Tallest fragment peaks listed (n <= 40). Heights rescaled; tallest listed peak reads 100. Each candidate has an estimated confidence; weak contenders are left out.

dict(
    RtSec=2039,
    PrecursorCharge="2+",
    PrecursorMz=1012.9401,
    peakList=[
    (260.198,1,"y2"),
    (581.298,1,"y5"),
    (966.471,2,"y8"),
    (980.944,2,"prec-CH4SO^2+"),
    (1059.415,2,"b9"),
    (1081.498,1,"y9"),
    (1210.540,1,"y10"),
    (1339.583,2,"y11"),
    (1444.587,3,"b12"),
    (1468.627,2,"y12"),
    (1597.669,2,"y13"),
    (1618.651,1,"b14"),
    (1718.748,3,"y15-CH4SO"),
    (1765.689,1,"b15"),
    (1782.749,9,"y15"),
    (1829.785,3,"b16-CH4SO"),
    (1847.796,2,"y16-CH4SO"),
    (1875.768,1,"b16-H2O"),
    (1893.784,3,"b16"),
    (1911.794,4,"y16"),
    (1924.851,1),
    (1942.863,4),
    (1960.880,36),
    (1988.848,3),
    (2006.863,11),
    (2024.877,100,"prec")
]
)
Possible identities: {"LEGQEEEEDNRDSSM[Oxidation]KL": "near certain"}
Chemical formula: C79H129N23O37S
Calculated mass: 2023.8640 Da
Precursor mass error: +0.8 ppm
Matched intensity: 73%
Backbone bonds with an ion: 12 of 16
Protein: Chromogranin-A (CHGA, P10645)
Residues: 358-374
Organism: Homo sapiens

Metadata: Material from Homo sapiens was analysed. Sample conditions: strain: ECN90 beta-cell line; material: pancreatic beta cells; treatment: interferon-alpha; fraction: odd HPLC fractions pool. Enzyme: none (no digestion step). Mass spectrometer used: Q Exactive HF.